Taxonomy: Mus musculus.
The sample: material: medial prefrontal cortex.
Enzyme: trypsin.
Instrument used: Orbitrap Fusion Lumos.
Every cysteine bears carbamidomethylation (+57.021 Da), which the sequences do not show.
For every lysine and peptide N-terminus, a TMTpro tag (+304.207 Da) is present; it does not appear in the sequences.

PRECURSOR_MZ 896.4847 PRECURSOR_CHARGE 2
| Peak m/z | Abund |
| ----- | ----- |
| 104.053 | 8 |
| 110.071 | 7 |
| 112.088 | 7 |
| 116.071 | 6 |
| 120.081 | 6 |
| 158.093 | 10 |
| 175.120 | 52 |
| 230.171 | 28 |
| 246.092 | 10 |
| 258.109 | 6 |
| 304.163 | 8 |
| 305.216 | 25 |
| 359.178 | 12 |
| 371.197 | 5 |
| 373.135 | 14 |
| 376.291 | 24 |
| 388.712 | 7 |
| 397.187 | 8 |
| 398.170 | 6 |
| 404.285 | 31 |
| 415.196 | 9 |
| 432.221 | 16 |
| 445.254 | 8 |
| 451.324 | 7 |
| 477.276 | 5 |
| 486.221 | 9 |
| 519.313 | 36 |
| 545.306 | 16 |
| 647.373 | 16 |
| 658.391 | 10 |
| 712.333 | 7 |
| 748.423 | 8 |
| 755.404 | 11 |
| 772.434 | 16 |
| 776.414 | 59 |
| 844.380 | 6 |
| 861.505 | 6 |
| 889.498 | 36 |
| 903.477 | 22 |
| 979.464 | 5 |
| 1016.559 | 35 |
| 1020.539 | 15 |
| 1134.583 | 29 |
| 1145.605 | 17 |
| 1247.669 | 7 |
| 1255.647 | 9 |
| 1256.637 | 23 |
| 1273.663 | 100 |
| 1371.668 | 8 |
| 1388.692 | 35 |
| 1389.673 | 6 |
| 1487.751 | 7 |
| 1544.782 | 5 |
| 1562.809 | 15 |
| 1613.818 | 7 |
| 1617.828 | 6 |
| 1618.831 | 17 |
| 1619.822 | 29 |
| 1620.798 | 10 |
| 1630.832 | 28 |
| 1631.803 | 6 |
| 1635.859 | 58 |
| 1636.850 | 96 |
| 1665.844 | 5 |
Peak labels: 175.120 is y1 +R, 304.163 is y2 +E, 432.221 is y3 +Q, 545.306 is y4 +I, 658.391 is y5 +I, 772.434 is y6 +N, 903.477 is y7 +M, 1016.559 is y8 +I, 1145.605 is y9 +E, 1273.663 is y10 +Q, 1388.692 is y11 +D, 404.285 is b1 +V, 519.313 is b2 +D, 647.373 is b3 +Q, 776.414 is b4 +E, 889.498 is b5 +I, 1020.539 is b6 +M, 1134.583 is b7 +N, 1247.669 is b8 +I, 158.093 is y1-NH3, 415.196 is y3-NH3, 755.404 is y6-NH3, 1255.647 is y10-H2O, 1256.637 is y10-NH3, 1371.668 is y11-NH3, 376.291 is a1, 748.423 is a4, 861.505 is a5, 246.092 is internal MN, 258.109 is internal QE, 359.178 is internal IMN, 371.197 is internal QEI, 373.135 is internal DQE, 486.221 is internal DQEI, 104.053 is imm(M), 112.088 is imm(R-NH3), 305.216 is whole tag
First choice: VDQEIMNIIQER - 99%
Formula: C70[13C]7H131N19[15N]2O25S
Calculated mass: 1790.9521 Da
Mass error: +1.5 ppm
Bonds covered: 11 of 11
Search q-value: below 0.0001
Protein's organism: Mus musculus
Precursor neutral mass: 1790.955 Da